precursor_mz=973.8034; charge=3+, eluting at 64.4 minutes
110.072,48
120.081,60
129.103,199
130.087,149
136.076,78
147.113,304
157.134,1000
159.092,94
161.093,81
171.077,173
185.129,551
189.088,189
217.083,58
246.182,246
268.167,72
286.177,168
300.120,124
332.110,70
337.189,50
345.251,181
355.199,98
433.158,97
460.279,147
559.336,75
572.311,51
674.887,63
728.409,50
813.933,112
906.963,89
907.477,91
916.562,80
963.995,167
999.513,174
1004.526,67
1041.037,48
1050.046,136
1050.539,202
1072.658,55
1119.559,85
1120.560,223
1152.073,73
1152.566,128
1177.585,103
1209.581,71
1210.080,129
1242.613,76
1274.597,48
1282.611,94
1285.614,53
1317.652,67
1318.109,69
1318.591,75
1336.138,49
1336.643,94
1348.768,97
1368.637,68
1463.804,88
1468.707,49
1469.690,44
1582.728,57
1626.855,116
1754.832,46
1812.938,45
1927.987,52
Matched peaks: 120.08 -> immonium F; 129.10 -> y1-H2O; 130.09 -> y1-NH3; 136.08 -> immonium Y; 147.11 -> y1; 157.13 -> a2; 159.09 -> immonium W; 161.09 -> internal-TS-CO; 171.08 -> internal-TS-H2O; 185.13 -> b2; 189.09 -> internal-TS; 217.08 -> internal-SE; 246.18 -> y2; 268.17 -> b3-H2O; 286.18 -> b3; 332.11 -> internal-SED; 345.25 -> y3; 355.20 -> b4-H2O; 433.16 -> internal-TSED; 460.28 -> y4; 572.31 -> internal-PFLVD; 674.89 -> y11^2; 813.93 -> y13^2; 916.56 -> y8; 964.00 -> y15^2; 999.51 -> y16^2; 1041.04 -> y17-H2O^2; 1050.05 -> y17^2; 1050.54 -> y17^2 isotope; 1072.66 -> y9; 1152.07 -> y19^2; 1152.57 -> y19^2 isotope; 1177.59 -> y20-CH4SO^2; 1209.58 -> y20^2; 1210.08 -> y20^2 isotope; 1348.77 -> y11; 1463.80 -> y12; 1626.86 -> y13; 1812.94 -> y14
Matches: {"AITSEDGM[Oxidation]TANWYDFERPFLVDVVK": "confident"}
Elemental formula: C132H195N31O42S | Calculated mass: 2918.3797 Da | Precursor mass error: +3.0 ppm | Matched intensity: 76% | Bonds covered: 17 of 24 | Neutral mass: 2918.388 Da | Order not fixed by the main ion series: A1-I2, S4-E5, G7-M8, F15-E16, P18-V21

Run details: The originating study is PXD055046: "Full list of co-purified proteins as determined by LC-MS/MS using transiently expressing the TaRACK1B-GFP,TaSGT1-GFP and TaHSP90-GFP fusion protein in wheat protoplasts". The sample was sourced from Triticum aestivum. GFP-tagged wheat proteins TaRACK1B, TaSGT1 and TaHSP90 were transiently expressed in wheat protoplasts and immunoprecipitated to identify their co-purifying interacting proteins by LC-MS/MS. Each run holds the pull-down of one bait protein. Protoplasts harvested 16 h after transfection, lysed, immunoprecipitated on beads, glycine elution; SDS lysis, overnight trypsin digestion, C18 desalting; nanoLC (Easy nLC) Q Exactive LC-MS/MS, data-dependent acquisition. Recorded for this sample: material: protoplasts; genotype: transient expression of TaSGT1-GFP; treatment: bait TaSGT1-GFP; time: 16 h after transfection; extract: immunoprecipitation eluate. Cleavage enzyme: trypsin. For these spectra the fragmentation method was HCD.